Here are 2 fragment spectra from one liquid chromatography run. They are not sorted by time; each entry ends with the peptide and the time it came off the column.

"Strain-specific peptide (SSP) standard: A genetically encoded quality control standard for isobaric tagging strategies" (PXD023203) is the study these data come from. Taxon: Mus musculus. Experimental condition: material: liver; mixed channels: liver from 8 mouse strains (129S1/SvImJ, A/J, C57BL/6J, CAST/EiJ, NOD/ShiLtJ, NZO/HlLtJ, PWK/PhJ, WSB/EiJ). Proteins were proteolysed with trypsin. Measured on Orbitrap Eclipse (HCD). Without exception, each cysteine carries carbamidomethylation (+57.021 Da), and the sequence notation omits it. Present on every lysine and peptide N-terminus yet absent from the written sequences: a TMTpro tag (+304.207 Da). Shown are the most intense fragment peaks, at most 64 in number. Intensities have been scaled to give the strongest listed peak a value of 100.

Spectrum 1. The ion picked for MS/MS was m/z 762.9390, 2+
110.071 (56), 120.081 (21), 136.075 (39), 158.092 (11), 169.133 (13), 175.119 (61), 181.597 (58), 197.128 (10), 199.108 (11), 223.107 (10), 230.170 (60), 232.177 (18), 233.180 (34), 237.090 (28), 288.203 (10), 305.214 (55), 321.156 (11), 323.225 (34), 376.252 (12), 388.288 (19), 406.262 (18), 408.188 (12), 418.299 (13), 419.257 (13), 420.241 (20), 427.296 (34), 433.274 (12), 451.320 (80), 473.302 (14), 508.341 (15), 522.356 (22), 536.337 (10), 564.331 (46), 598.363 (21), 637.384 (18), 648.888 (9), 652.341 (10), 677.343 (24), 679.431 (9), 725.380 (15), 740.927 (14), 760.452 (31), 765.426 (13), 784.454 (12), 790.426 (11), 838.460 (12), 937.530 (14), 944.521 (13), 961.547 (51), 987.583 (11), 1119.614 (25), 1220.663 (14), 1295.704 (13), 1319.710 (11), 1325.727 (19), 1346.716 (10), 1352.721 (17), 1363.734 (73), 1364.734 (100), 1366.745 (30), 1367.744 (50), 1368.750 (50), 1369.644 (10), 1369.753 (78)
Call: TGTPVLGGLSYR - confident, 99%
Identified fragments:
175.119 → y1
652.341 → y6
765.426 → y7
961.547 → y9
1119.614 → y11
406.262 → b1
564.331 → b3
760.452 → b5
987.583 → b8
158.092 → y1-NH3
321.156 → y2-NH3
408.188 → y3-NH3
944.521 → y9-NH3
536.337 → a3
136.075 → immonium Y
305.214 → cleaved tag
RT: 76.2 min

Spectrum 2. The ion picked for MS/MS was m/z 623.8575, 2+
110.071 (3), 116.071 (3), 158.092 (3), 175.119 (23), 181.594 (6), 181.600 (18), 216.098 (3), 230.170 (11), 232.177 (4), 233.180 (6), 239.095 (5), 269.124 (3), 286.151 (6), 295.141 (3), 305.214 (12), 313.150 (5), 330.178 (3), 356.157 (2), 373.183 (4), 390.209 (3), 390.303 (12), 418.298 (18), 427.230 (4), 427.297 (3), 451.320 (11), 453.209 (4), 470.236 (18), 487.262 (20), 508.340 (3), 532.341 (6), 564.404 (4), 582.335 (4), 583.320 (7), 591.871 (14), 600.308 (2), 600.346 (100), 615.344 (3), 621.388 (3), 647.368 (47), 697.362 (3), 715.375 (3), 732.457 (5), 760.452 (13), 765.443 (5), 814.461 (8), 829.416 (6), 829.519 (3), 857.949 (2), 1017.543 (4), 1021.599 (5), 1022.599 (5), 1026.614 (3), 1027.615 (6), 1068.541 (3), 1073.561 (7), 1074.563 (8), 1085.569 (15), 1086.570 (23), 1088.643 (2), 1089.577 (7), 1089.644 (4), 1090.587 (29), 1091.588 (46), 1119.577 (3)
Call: LNDLPSQR - confident, 99%
Identified fragments:
175.119 → y1
390.209 → y3
487.262 → y4
600.346 → y5
715.375 → y6
829.416 → y7
418.298 → b1
532.341 → b2
647.368 → b3
760.452 → b4
158.092 → y1-NH3
286.151 → y2-NH3
373.183 → y3-NH3
470.236 → y4-NH3
582.335 → y5-H2O
583.320 → y5-NH3
697.362 → y6-H2O
390.303 → a1
732.457 → a4
615.344 → precursor-NH3 2+
216.098 → internal SQ
295.141 → internal PSQ-H2O
313.150 → internal PSQ
305.214 → cleaved tag
RT: 37.7 min